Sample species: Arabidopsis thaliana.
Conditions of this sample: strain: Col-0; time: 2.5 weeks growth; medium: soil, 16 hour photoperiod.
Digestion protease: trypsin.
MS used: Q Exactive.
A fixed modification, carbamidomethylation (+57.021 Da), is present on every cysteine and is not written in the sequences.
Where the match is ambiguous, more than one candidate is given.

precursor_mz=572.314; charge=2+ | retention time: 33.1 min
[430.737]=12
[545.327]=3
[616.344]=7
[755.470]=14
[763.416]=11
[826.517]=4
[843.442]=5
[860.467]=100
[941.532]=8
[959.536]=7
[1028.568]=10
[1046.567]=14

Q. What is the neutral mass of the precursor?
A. 1142.613 Da, which is the difference m/z − 1.00728 multiplied by 2.

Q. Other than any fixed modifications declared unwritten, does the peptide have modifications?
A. No, none to report.

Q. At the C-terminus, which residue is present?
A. It is arginine (R).

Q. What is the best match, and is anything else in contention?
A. PSVPFAEQLR
Probability correct: 99%

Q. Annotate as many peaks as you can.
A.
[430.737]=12 [y7^2]
[545.327]=3 [none]
[616.344]=7 [y5]
[755.470]=14 [none]
[763.416]=11 [y6]
[826.517]=4 [none]
[843.442]=5 [y7-NH3]
[860.467]=100 [y7]
[941.532]=8 [y8-H2O]
[959.536]=7 [y8]
[1028.568]=10 [none]
[1046.567]=14 [y9]